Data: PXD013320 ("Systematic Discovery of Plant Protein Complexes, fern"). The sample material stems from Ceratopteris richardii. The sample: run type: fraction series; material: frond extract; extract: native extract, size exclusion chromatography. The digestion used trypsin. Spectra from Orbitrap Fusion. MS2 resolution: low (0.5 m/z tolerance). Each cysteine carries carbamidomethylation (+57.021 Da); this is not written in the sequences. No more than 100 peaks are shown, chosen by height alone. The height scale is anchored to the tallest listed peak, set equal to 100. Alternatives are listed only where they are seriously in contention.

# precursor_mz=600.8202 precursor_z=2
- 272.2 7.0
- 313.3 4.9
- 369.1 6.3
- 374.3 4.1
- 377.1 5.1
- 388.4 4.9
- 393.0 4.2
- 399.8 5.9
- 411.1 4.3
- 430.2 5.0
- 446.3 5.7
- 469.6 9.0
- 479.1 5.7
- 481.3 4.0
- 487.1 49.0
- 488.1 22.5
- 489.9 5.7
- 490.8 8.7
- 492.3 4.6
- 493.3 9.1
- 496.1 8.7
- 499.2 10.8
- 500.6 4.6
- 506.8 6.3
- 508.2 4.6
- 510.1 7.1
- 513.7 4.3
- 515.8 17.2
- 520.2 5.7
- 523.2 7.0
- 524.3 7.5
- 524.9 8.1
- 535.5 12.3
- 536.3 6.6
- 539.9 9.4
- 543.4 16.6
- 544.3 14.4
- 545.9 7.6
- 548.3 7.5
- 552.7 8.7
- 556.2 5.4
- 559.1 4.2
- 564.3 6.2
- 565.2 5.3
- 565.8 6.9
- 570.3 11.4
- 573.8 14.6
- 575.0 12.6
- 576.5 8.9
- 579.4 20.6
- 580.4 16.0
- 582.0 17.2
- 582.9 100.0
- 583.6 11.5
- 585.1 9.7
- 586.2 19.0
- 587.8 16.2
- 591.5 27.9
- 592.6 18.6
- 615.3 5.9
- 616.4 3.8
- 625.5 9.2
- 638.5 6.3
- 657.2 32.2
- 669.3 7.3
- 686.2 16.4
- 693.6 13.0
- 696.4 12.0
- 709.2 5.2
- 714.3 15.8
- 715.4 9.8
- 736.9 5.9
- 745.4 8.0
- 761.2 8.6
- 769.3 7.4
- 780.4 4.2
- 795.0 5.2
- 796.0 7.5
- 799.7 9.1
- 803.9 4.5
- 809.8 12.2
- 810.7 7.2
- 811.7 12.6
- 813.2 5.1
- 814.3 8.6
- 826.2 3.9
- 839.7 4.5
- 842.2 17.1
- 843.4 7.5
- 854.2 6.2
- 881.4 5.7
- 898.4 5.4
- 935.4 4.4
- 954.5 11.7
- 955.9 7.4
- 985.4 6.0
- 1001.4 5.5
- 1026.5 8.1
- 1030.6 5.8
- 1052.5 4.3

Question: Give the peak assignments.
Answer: 487.1 = y5 | 586.2 = y6 | 657.2 = y7 | 842.2 = y9 | 515.8 = y11(2+) | 615.3 = b7 | 714.3 = b8 | 898.4 = b10 | 1026.5 = b12 | 696.4 = b8-H2O

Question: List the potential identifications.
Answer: AVSTGQAVPSGAR - almost certain